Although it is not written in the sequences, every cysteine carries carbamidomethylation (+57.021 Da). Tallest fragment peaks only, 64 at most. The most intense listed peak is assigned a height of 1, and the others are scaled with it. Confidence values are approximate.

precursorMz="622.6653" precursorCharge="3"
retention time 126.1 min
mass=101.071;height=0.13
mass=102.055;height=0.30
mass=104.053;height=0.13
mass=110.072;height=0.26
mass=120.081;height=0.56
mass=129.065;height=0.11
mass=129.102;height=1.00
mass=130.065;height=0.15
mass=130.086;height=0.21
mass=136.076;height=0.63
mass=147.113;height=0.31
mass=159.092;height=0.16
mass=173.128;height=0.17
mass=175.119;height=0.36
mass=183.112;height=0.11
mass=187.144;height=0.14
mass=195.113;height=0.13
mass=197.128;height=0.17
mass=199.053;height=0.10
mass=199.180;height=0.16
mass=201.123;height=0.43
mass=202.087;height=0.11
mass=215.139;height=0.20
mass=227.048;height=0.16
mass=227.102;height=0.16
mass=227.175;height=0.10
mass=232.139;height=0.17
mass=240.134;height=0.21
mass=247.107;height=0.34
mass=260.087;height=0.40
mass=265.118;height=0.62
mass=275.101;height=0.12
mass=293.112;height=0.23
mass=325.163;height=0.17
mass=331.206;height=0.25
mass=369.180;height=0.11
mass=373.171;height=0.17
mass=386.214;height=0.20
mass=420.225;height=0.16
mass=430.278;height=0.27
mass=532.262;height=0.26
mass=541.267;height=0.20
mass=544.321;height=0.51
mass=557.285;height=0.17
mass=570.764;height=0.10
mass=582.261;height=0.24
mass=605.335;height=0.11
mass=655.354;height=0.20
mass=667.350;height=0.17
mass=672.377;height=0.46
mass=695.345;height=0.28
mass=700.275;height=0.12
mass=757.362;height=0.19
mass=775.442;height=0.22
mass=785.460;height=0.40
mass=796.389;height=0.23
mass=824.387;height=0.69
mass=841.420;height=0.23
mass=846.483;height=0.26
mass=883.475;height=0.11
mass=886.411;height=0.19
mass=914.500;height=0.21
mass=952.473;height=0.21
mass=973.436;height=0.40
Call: (pyro)-QANRELEKELQNVVGR
Conf.: 0.99
Share of listed intensity explained: 35% | Bond coverage: 11 of 15 | Protein: FYVE and coiled-coil domain-containing protein 1 (FYCO1, Q9BQS8) | Observed mass: 1864.974 Da | Order taken from the database: Q1-E5
Fragment matches:
* 101.07 = Q immonium
* 102.06 = E immonium
* 175.12 = y1
* 232.14 = y2
* 331.21 = y3
* 430.28 = y4
* 532.26 = b9-H2O++
* 541.27 = b9++
* 544.32 = y5
* 582.26 = b5
* 655.35 = y6-NH3
* 667.35 = a6
* 672.38 = y6
* 695.35 = b6
* 785.46 = y7
* 796.39 = a7
* 824.39 = b7
* 914.50 = y8
* 952.47 = b8

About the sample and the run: The sample derives from Homo sapiens. Recorded for this sample: strain: ZR-75-1; material: cultured breast cancer cells; health: breast carcinoma cell line; method: label-free LC-MS/MS, Q Exactive. Protein cleavage by trypsin. How were the ions fragmented? By HCD.